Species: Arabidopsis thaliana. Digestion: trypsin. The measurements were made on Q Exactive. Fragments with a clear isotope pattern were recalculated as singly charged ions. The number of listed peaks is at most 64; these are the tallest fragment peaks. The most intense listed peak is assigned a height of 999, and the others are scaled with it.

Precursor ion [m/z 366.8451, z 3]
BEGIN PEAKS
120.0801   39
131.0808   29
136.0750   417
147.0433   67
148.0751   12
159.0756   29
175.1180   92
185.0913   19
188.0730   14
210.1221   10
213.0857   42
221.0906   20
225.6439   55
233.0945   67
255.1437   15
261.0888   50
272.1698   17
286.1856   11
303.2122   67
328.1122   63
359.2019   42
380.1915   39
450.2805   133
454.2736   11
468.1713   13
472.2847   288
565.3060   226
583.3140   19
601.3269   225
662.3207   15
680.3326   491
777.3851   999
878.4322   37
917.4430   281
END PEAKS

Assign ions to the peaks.
y1 175.1180
y2 303.2122
y3 450.2805
y3 2+ 225.6439
y4 565.3060
y5 680.3326
y6 777.3851
y7 878.4322
b2 221.0906
y2-NH3 286.1856
y5-H2O 662.3207
y6-H2O 2+ 380.1915
y8-H2O 917.4430
int. GT-CO 131.0808
int. GT 159.0756
int. PD-CO 185.0913
int. PD 213.0857
int. PDD 328.1122
imm. F 120.0801
imm. Y 136.0750

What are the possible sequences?
YGTPDDFKR 99%

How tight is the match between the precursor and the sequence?
A theoretical m/z of 366.8453 puts the error at -0.6 ppm.

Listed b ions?
b2.

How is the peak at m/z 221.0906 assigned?
The peak at m/z 221.0906 is assigned to b2, which represents the first 2 residues (YG), charge 1+.